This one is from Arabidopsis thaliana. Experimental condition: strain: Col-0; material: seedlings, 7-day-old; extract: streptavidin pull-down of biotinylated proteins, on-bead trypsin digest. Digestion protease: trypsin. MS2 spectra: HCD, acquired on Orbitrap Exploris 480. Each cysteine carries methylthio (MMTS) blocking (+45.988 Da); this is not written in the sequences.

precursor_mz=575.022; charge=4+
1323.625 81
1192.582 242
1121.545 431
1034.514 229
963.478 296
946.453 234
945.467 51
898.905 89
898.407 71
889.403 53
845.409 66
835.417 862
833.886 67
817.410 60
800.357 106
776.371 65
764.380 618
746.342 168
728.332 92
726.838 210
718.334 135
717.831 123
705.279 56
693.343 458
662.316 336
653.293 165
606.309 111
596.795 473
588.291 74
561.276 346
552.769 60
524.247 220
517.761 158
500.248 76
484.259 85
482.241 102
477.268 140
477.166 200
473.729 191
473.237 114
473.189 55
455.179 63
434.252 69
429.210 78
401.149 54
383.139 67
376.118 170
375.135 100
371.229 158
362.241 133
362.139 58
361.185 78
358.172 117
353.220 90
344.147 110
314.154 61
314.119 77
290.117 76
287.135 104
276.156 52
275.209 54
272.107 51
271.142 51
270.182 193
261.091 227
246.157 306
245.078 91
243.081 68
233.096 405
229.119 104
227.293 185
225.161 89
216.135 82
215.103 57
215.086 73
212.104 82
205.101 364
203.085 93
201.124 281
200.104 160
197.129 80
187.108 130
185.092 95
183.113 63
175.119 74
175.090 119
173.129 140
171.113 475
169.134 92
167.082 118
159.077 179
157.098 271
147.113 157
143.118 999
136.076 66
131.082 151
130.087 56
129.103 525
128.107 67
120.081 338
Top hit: GLVTMEDVEMASAQAASEDSKK (prob. 0.99)
Modified residues: none; Formula: C93H157N25O38S2; Bonds covered: 20 of 21; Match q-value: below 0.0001; Order taken from the database: G1-L2
Labelled peaks: 143.118 (a2) | 835.417 (y8) | 764.380 (y7) | 129.103 (y1-H2O) | 171.113 (b2) | 596.795 (y12(2+)) | 693.343 (y6) | 1121.545 (y11) | 233.096 (TM internal) | 205.101 (TM-CO internal) | 561.276 (y11(2+)) | 662.316 (y13(2+)) | 963.478 (y9) | 201.124 (VT internal) | 1192.582 (y12) | 946.453 (y9-NH3) | 1034.514 (y10) | 261.091 (ME internal) | 726.838 (y14(2+)) | 477.166 (TMED internal) | 270.182 (b3) | 473.729 (y9-NH3(2+)) | 159.077 (AS internal) | 376.118 (MED internal) | 746.342 (b7) | 200.104 (AQ internal) | 517.761 (y10(2+)) | 371.229 (b4) | 147.113 (y1) | 131.082 (AS-CO internal) | 477.268 (y4) | 173.129 (VT-CO internal) | 718.334 (y14-H2O(2+) iso1) | 362.241 (y3) | 187.108 (DV-CO internal) | 717.831 (y14-H2O(2+)) | 175.090 (MA-CO internal) | 358.172 (ASAQ internal) | 473.237 (y9-H2O(2+)) | 606.309 (y5) | 344.147 (EDV internal) | 229.119 (VE internal) | 287.135 (SAQ internal) | 482.241 (y9(2+)) | 203.085 (MA internal) | 728.332 (b7-H2O) | 245.078 (ED internal) | 353.220 (b4-H2O) | 898.905 (y17(2+) iso1) | 484.259 (b5-H2O) | 216.135 (SK internal) | 1323.625 (y13) | 290.117 (MAS internal) | 215.086 (TM-H2O internal) | 898.407 (y17(2+)) | 243.081 (ME-H2O internal) | 833.886 (y16(2+)) | 845.409 (b8) | 776.371 (y15(2+)) | 183.113 (VT-H2O internal) | 552.769 (y11-NH3(2+)) | 817.410 (y8-H2O) | 362.139 (TME internal) | 215.103 (DV internal) | 130.087 (y1-NH3) | 473.189 (EDVE internal) | 275.209 (y2) | 889.403 (y17-H2O(2+)) | 271.142 (AQA internal) | 945.467 (y9-H2O) | 272.107 (MAS-H2O internal)